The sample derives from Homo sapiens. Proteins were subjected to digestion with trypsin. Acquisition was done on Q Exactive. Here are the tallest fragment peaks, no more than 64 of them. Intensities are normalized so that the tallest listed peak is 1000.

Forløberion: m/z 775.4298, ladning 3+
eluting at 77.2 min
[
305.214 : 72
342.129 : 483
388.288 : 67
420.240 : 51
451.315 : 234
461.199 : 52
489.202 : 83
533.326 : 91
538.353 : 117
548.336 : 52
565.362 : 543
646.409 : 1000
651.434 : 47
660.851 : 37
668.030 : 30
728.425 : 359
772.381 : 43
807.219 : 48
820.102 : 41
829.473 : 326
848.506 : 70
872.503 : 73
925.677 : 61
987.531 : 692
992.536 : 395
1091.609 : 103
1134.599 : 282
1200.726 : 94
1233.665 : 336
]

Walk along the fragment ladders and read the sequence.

The 3+ precursor at m/z 775.4298 corresponds to a neutral mass of 2323.268 Da.

Here is the y series, read from the C-terminus and starting from water plus a proton (19.018):
y1 451.315: +432.297 = K(+304.21)
y2 565.362: +114.047 = N
y3 728.425: +163.063 = Y
y4 829.473: +101.048 = T
y5 992.536: +163.063 = Y
y6 1091.609: +99.073 = V
Remaining mass between the last y ion and MH+: 1232.67 = a gap (residues unknown)

Start at 1.007 (a proton) and follow the b series from the N-terminus:
b1 420.240: +419.233 = D with the terminal +304.21
b2 533.326: +113.086 = L/I
b3 646.409: +113.083 = L/I
b5 872.503: +226.094 = possibly E + P
b6 987.531: +115.028 = D
b7 1134.599: +147.068 = F
b8 1233.665: +99.066 = V

The steps fix [TMTpro]-DLL(226.094 Da)DFVVYTYNK[TMTpro], where a mass stands for residues that they leave open. Leu and Ile weigh the same, so both are written L.

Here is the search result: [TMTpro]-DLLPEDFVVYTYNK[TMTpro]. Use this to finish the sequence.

Gap 226.094 -> PE (226.095)
Whole peptide: calculated 2323.260 Da, measured 2323.268.

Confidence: 99%
Marked peaks: {"646.41": "b(3)+", "987.53": "b(6)+", "565.36": "y(2)+", "342.13": "int PED", "992.54": "y(5)+", "728.43": "y(3)+", "1233.67": "b(8)+", "829.47": "y(4)+", "1134.60": "b(7)+", "451.32": "y(1)+", "1091.61": "y(6)+", "533.33": "b(2)+", "872.50": "b(5)+", "305.21": "intact tag", "548.34": "y(2)-NH3+", "420.24": "b(1)+"}